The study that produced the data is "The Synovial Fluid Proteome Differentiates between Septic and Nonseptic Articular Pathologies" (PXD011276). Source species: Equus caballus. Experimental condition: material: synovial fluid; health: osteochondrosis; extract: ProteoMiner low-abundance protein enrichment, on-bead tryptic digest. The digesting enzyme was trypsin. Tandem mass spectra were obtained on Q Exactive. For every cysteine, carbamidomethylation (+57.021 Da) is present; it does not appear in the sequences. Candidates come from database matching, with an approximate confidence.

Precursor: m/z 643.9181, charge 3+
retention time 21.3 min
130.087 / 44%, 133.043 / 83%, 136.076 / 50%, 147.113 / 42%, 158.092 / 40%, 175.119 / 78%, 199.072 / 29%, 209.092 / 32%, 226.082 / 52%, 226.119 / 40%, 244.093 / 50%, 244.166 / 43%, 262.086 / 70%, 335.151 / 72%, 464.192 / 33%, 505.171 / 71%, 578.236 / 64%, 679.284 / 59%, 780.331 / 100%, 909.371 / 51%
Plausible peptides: {"TCQDINECETTNECR": 0.99}
Mass error: +1.3 ppm; Explained intensity: 70%; Backbone bonds with an ion: 9 of 14; Source protein: EGF-containing fibulin-like extracellular matrix protein 1 (EFEMP1, F6PVG3); Residues: 452-466; Measured neutral mass: 1928.732 Da
Assignments:
175.119 → y1 +R
335.151 → y2 +C
464.192 → y3 +E
578.236 → y4 +N
679.284 → y5 +T
780.331 → y6 +T
909.371 → y7 +E
262.086 → b2 +TC
505.171 → b4 +QD
158.092 → y1-NH3
244.093 → int QD
133.043 → C(cam) immonium